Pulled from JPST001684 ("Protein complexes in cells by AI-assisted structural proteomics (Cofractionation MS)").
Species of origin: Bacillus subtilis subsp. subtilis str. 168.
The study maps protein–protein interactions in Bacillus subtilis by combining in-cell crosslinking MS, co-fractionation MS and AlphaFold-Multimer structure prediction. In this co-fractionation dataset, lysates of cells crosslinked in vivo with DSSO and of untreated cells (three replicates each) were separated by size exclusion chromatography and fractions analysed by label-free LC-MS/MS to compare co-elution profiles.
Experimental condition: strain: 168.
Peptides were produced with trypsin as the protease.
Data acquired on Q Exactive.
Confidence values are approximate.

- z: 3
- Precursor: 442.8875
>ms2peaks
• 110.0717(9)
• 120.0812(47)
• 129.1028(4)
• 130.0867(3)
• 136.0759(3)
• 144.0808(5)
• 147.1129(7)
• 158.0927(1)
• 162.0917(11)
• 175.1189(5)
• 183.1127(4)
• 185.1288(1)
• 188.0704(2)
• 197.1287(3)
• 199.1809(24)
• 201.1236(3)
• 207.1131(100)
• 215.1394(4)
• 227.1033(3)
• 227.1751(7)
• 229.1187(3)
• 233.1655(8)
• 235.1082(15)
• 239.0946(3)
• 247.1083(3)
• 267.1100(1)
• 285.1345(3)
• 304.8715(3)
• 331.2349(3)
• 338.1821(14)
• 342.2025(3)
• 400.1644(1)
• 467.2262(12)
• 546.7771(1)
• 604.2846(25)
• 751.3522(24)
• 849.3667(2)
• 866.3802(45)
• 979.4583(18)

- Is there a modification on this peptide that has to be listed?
  No, none to report.

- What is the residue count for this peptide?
  Residues: 10.

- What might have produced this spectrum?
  {"SFIIDFHEYR": 0.99}

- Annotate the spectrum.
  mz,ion
175.1189,y_1
338.1821,y_2
467.2262,y_3
604.2846,y_4
751.3522,y_5
866.3802,y_6
979.4583,y_7
546.7771,y_8++
235.1082,b_2
158.0927,y_1-NH3
207.1131,a_2
199.1809,internal-II-CO
201.1236,internal-ID-CO
227.1751,internal-II
229.1187,internal-ID
267.1100,internal-HE
285.1345,internal-FH
342.2025,internal-IID
400.1644,internal-DFH
110.0717,Imm-H
120.0812,Imm-F
136.0759,Imm-Y

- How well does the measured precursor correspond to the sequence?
  The calculated m/z equals 442.8874; accordingly, the error equals +0.2 ppm.

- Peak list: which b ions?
  b2.